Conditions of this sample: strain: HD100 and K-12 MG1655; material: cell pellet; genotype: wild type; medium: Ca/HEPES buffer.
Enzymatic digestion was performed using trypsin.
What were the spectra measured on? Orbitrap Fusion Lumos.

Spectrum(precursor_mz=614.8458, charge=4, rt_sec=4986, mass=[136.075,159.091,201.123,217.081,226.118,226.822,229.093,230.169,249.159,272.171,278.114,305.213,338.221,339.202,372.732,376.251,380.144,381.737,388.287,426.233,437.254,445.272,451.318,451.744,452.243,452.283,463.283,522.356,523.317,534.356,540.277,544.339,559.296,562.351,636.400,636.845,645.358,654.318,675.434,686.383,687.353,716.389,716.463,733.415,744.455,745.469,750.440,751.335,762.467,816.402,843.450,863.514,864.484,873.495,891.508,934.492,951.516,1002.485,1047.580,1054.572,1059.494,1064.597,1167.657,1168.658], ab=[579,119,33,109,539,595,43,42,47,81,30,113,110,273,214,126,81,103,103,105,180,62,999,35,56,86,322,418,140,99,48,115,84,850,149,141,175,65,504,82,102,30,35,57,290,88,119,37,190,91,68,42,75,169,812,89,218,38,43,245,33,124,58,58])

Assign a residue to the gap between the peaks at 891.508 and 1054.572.
They sit 163.064 apart, and that matches tyrosine (Y) (residue mass 163.063).

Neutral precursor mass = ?
2455.354 Da, where the mass equals 4 times (m/z − 1.00728).

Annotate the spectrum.
y1 +K(tmtpro) (451.318) | y2 +A (522.356) | y3 +N (636.400) | y4 +N (750.440) | y5 +N (864.484) | y6 +S (951.516) | y7 +I (1064.597) | y9 2+ +PQ (645.358) | b1 +(tmtpro)-A (376.251) | b2 +S (463.283) | b3 +V (562.351) | b4 +L (675.434) | b5 +S (762.467) | b6 +E (891.508) | b7 +Y (1054.572) | b8 +L (1167.657) | y4-NH3 (733.415) | y6-NH3 (934.492) | y7-NH3 (1047.580) | y9-NH3 2+ (636.845) | b2-H2O (445.272) | b3-H2O (544.339) | b5-H2O (744.455) | b6-H2O (873.495) | a3 (534.356) | a6 (863.514) | internal LS (201.123) | internal SE (217.081) | internal PQ (226.118) | internal NN (229.093) | internal LPQ (339.202) | internal SEY (380.144) | internal PQIS (426.233) | internal LPQI (452.283) | internal PQISN (540.277) | internal PQISNN (654.318) | immonium Y (136.075) | whole tag (305.213) | b8 isotope (1168.658)

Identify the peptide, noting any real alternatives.
(tmtpro)-ASVLSEYLPQISNNNAK(tmtpro) - 0.99

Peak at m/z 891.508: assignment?
It is b6 at m/z 891.508: the first 6 residues (ASVLSE), charge 1+.